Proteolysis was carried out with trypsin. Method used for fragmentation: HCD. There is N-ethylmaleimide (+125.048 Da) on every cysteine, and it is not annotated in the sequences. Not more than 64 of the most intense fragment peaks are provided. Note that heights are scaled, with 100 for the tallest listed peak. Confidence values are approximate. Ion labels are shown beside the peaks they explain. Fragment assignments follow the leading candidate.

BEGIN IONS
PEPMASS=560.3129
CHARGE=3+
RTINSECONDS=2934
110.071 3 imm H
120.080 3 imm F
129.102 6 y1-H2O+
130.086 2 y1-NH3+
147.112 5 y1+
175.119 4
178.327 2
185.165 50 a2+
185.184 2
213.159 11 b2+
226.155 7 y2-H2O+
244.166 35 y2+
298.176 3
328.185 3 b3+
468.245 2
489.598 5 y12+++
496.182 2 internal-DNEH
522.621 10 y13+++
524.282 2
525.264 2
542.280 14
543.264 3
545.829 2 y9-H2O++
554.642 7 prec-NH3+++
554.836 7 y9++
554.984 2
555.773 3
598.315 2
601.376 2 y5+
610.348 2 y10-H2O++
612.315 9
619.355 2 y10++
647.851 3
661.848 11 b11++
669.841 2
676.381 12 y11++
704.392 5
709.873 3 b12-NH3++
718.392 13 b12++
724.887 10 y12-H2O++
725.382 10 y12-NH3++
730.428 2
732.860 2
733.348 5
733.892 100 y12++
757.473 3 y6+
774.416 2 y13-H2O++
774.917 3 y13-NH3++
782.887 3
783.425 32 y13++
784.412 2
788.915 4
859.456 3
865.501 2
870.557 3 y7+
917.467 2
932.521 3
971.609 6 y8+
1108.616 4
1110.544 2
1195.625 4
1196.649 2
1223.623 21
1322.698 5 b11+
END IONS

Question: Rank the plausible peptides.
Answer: LVDNEHTIRPFIPK
Chance of being right: 99%